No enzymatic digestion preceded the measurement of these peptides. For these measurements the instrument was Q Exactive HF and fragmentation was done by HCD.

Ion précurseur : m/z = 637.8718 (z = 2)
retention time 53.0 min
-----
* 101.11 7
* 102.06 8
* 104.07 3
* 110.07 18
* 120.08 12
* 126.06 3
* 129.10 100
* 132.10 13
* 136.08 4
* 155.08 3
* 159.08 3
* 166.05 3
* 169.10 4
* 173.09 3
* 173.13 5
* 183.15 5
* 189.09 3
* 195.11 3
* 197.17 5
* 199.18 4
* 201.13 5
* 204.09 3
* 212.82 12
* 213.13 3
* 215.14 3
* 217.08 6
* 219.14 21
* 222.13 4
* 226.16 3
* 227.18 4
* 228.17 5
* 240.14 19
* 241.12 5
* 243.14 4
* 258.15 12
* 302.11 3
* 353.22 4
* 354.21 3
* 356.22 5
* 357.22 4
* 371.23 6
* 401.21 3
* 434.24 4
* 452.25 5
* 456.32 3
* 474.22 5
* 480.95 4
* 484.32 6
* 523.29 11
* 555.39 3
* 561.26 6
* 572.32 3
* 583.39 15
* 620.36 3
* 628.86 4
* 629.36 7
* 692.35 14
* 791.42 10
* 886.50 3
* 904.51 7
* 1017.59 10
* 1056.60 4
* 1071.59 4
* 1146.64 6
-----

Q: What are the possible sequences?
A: KELLVKESESL
Assignment confidence: firm, 99%

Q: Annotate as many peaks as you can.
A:
a1 101.11
immonium E 102.06
y1 132.10
y2-18 201.13
y2 219.14
b2-18 240.14
b2-17 241.12
b2 258.15
b3-18 353.22
b3-17 354.21
internal ELL 356.22
internal VKE 357.22
b3 371.23
a4 456.32
internal KESE 474.22
b4 484.32
a5 555.39
b10(2+) 572.32
b5 583.39
precursor-18(2+) 628.86
precursor-17(2+) 629.36
y6 692.35
y7 791.42
y8-18 886.50
y8 904.51
y9 1017.59
b9 1056.60
y10 1146.64